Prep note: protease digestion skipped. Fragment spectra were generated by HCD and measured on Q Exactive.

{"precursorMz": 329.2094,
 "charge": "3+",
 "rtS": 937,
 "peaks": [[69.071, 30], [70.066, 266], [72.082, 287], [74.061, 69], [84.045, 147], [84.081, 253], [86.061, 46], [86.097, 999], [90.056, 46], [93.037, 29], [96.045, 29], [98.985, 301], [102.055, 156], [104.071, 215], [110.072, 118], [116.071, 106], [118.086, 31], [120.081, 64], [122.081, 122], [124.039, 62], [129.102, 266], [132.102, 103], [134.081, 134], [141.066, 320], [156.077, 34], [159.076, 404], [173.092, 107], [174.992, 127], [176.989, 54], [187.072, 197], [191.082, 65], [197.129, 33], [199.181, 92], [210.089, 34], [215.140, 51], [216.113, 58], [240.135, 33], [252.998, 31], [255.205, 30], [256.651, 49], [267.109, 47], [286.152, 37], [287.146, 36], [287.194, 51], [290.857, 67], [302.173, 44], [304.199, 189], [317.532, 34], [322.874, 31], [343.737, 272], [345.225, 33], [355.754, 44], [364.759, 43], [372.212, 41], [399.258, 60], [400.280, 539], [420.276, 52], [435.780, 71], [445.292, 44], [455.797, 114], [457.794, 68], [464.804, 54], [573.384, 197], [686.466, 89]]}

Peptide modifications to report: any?
Nope.

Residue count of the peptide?
The peptide is 9 residues long.

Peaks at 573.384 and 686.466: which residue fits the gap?
The interval measures 113.082 and matches leucine or isoleucine (L/I), residue mass 113.084.

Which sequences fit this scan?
{"GEILKRKAA": "99%"}

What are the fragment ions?
  84.045 E-H2O immonium
  84.081 K-NH3 immonium
  86.097 L/I immonium
  90.056 y1
  102.055 E immonium
  159.076 a2
  187.072 b2
  287.194 y5²⁺
  343.737 y6²⁺
  400.280 y7²⁺
  445.292 y4
  455.797 y8-H2O²⁺
  464.804 y8²⁺
  573.384 y5
  686.466 y6

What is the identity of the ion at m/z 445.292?
Peak at m/z 445.292, assigned y4: the last 4 residues (RKAA), charge 1+.

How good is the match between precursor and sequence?
-1.7 ppm, based on a calculated m/z of 329.2099.

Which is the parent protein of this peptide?
Adenosine kinase (ADK, P55263), residues 113 to 121.

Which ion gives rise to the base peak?
The ion at m/z 86.097 is L/I immonium, corresponding to the immonium ion of leucine or isoleucine.